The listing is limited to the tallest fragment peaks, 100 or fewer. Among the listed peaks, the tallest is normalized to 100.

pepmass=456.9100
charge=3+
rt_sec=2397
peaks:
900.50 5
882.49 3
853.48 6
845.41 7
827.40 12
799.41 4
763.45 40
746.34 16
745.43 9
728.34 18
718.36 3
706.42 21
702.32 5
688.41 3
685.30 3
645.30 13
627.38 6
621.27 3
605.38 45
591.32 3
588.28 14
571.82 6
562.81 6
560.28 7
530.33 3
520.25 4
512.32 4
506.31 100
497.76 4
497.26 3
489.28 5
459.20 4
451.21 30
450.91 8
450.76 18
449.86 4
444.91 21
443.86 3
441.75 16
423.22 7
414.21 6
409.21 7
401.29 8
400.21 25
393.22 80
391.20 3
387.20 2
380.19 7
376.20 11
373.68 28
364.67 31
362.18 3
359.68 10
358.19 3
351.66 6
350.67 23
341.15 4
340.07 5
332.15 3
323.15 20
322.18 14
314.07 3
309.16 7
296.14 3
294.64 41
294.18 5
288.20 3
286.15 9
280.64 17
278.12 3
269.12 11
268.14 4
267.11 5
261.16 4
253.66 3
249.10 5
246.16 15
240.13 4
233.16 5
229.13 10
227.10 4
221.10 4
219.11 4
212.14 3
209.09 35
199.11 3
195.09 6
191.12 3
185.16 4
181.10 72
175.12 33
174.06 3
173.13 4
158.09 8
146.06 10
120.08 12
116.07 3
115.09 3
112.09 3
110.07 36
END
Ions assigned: y4 506.31, y3 393.22, y5 605.38, b5-18(2+) 294.64, y7 763.45, immonium H 110.07, b2-18 209.09, y1 175.12, b7-18(2+) 373.68, y6 706.42, b6-18(2+) 323.15, y8(2+) 450.76, y8-18(2+) 441.75, y2 246.16, b5-18 588.28, b3-18 322.18, b6-18 645.30, immonium F 120.08, y3-17 376.20, y2-17 229.13, y7-18 745.43, prec-18(3+) 450.91, y1-17 158.09, int LEH 380.19, b8-18 845.41, y10-18(2+) 562.81, int HG 195.09, y10(2+) 571.82, int EH-18 249.10, int EH 267.11, int LF-28 233.16, y4-17 489.28, y8 900.50, b2 227.10, int FA 219.11, int LF 261.16, y6-18 688.41, y4(2+) 253.66, int FA-28 191.12, immonium R-17 112.09, a2 199.11, int LEH-18 362.18, int HGT-18 278.12, int HGT 296.14, y8-18 882.49
Assignment: (ac)-SPLEHGTVLFAR
Est. probability: 90%
Elemental formula: C62H97N17O18 | Precursor mass error: -8.4 ppm | Share of listed intensity explained: 60% | Protein: Neuroglobin (NGB, Q9NPG2) | Taxon: Homo sapiens | Observed mass: 1367.708 Da | Order not fixed by the main ion series: S1-P2, L3-E4

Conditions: Origin (species): Homo sapiens. The peptides come from proteins digested with trypsin. Fragmentation used: HCD.